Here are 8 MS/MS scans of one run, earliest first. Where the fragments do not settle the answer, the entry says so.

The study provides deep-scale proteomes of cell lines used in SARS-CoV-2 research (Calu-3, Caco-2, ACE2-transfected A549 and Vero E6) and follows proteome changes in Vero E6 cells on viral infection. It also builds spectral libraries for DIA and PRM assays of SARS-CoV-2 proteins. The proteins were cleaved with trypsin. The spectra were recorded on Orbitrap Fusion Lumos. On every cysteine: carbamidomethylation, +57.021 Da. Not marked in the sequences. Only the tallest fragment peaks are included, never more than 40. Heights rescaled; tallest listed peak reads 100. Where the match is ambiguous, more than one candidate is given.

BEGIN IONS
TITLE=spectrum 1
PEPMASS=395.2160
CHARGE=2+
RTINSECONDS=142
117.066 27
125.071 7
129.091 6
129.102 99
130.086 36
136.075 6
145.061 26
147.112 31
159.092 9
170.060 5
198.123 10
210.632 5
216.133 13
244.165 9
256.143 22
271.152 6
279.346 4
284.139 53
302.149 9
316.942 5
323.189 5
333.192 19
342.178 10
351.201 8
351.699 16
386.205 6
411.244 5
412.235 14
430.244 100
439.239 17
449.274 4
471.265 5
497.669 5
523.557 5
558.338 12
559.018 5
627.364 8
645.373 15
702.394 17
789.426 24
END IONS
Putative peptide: SGSKPWK
Confidence: 99%
Modified residues: none
Elemental formula: C36H56N10O10
Order not fixed by the main ion series: none
Peak labels:
117.066	a2
129.102	y1-H2O
130.086	y1-NH3
145.061	b2
147.112	y1
159.092	immonium W
198.123	int(SK-H2O)
216.133	int(SK)
256.143	int(PW-CO)
284.139	int(PW)
323.189	y5²⁺
333.192	y2
342.178	b4-H2O
351.699	y6²⁺
412.235	y3-H2O
430.244	y3
558.338	y4
627.364	y5-H2O
645.373	y5
702.394	y6
789.426	precursor

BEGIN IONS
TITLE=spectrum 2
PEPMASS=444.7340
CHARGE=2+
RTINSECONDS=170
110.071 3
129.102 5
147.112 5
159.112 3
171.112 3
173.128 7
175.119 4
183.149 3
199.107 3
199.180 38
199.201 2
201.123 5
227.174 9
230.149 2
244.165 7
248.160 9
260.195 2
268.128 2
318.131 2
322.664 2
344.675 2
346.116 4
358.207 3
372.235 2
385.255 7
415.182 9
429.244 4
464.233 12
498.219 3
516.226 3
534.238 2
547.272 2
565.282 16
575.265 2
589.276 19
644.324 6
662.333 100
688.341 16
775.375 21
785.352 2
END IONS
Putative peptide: LSVCANPK
Confidence: 99%
Modified residues: only the fixed ones
Elemental formula: C37H65N11O12S
Order not fixed by the main ion series: none
Peak labels:
129.102	y1-H2O
147.112	y1
173.128	a2
201.123	b2
244.165	y2
344.675	y6²⁺
346.116	int(CAN)
358.207	y3
429.244	y4
589.276	y5
688.341	y6
775.375	y7

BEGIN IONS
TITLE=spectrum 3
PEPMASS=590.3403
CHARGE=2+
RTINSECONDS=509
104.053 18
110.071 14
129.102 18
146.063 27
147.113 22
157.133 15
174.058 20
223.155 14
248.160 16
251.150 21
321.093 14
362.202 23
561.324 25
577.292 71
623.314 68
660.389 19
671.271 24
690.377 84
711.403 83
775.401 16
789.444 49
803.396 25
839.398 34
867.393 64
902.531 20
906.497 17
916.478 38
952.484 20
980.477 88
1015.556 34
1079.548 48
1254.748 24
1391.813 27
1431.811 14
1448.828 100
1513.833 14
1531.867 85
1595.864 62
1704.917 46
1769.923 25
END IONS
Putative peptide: AIANVPPIQEK
Confidence: 60%
Peak labels:
129.102	y1-H2O
147.113	y1
157.133	a2
711.403	y6
906.497	y8-H2O
1015.556	b10-H2O

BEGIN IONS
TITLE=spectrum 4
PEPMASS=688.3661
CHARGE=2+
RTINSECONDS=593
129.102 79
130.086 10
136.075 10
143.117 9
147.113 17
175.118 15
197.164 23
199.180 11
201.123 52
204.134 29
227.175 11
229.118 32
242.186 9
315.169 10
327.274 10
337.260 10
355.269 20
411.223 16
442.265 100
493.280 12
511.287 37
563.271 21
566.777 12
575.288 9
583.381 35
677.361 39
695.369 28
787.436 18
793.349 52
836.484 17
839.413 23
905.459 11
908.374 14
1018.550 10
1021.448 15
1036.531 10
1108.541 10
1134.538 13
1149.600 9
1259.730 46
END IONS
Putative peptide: KLEAM(+15.99)LQAAAEGK
Confidence: 90%
Modified residues: oxidation on M5
Elemental formula: C58H102N16O20S
Order not fixed by the main ion series: K1-L2, E3-A4, L6-E11
Peak labels:
129.102	y1-H2O
130.086	y1-NH3
147.113	y1
204.134	y2
242.186	b2
315.169	y3-H2O
442.265	b4
787.436	y8
1134.538	y11

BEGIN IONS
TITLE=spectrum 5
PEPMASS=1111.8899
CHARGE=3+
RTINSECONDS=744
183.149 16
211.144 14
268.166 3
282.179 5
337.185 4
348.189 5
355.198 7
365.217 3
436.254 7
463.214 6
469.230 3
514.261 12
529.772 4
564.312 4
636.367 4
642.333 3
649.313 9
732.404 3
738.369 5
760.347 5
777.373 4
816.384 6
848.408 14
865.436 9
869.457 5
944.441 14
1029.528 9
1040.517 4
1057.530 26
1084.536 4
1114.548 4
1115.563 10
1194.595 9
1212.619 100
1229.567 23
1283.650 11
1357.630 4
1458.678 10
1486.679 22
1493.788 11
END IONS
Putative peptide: RLEDSSQQLGDQEPLGSPLAPGPLAQSVDSNK
Confidence: 99%
Modified residues: none
Elemental formula: C140H229N41O53
Order not fixed by the main ion series: R1-D4, S5-Q7, P14-S17, P18-L19, P23-L24, S27-V28, S30-K32
Peak labels:
183.149	int(PL-CO)
211.144	int(PL)
268.166	int(PLG)
282.179	int(PLA)
348.189	y3
355.198	int(PLGS)
365.217	int(PGPL)
436.254	int(PLAPG)
463.214	y4
514.261	b4
529.772	y10²⁺
564.312	int(PGPLAQ)
642.333	y13²⁺
649.313	y6
760.347	y7-NH3
777.373	y7
816.384	b7
848.408	y8
944.441	b8
1029.528	a9
1057.530	b9
1114.548	b10
1115.563	y11
1212.619	y12
1229.567	b11
1283.650	y13
1357.630	b12
1458.678	a13
1486.679	b13
1493.788	y15

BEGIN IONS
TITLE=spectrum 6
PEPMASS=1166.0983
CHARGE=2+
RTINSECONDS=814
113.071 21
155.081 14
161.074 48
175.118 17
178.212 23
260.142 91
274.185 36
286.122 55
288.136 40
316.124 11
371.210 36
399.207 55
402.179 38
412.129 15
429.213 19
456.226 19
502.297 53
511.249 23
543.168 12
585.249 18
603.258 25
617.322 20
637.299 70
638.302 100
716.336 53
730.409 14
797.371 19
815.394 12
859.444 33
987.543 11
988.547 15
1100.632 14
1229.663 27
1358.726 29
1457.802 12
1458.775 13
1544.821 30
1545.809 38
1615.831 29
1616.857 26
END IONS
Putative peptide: M(+15.99)VNNQLASVEELKEIDVEVR
Confidence: 99%
Modified residues: oxidation on M1
Elemental formula: C98H167N27O36S
Order not fixed by the main ion series: M1-Q5, V17-E18
Peak labels:
175.118	y1
274.185	y2
502.297	y4
585.249	b5-H2O
603.258	b5
617.322	y5
716.336	b6
730.409	y6
859.444	y7
987.543	y8
1100.632	y9
1229.663	y10
1358.726	y11
1457.802	y12
1544.821	y13
1615.831	y14

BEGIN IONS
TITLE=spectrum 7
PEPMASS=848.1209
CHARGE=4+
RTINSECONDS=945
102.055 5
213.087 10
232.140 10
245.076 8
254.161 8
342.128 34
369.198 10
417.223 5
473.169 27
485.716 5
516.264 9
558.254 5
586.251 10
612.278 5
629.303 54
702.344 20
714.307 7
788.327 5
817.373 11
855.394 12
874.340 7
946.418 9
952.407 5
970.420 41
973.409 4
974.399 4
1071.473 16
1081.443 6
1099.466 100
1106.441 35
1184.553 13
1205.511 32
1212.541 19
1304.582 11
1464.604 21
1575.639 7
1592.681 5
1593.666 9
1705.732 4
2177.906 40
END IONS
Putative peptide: RPYPDPEDEIPDEMIQCVVCEDWFHGR
Confidence: 99%
Modified residues: only the fixed ones
Elemental formula: C147H213N39O48S3
Order not fixed by the main ion series: R1-P2, P4-D5, P6-E7, P11-M14, G26-R27
Peak labels:
102.055	immonium E
213.087	int(PD)
232.140	y2
245.076	int(ED)
254.161	b2
342.128	int(DPE)
369.198	y3
417.223	b3
473.169	int(PDEM)
485.716	b8²⁺
516.264	y4
586.251	int(PDEMI)
612.278	b5-NH3
629.303	b5
702.344	y5
714.307	int(PDEMIQ)
788.327	y12-NH3²⁺
817.373	y6
855.394	b7
946.418	y7
952.407	b8-H2O
970.420	b8
1071.473	a9
1081.443	b9-H2O
1099.466	b9
1106.441	y8
1184.553	a10
1205.511	y9
1212.541	b10
1304.582	y10
1464.604	y11
1575.639	y12-NH3
1592.681	y12
1705.732	y13
2177.906	y17

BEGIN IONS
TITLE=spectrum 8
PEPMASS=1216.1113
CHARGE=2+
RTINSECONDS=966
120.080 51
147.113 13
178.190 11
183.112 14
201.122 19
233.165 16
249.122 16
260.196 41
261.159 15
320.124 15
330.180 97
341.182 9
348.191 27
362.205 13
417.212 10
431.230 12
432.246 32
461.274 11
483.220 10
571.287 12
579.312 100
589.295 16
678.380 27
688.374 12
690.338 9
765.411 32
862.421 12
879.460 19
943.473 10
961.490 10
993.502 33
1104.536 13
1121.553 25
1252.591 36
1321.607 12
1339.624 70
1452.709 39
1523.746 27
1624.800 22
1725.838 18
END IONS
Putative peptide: VTFLSSATTALSMQNNSVFGDLK
Confidence: 99%
Modified residues: none
Elemental formula: C106H171N27O36S
Order not fixed by the main ion series: V1-T2, S5-A7, G20-D21
Peak labels:
120.080	immonium F
147.113	y1
183.112	b2-H2O
201.122	b2
233.165	int(FL-CO)
249.122	int(TF)
260.196	y2
261.159	int(FL)
320.124	int(FGD)
330.180	b3-H2O
348.191	b3
362.205	int(TFL)
432.246	y4
461.274	b4
579.312	y5
678.380	y6
765.411	y7
862.421	y8-NH3
879.460	y8
961.490	b10-H2O
993.502	y9
1104.536	y10-NH3
1121.553	y10
1252.591	y11
1321.607	y12-H2O
1339.624	y12
1452.709	y13
1523.746	y14
1624.800	y15
1725.838	y16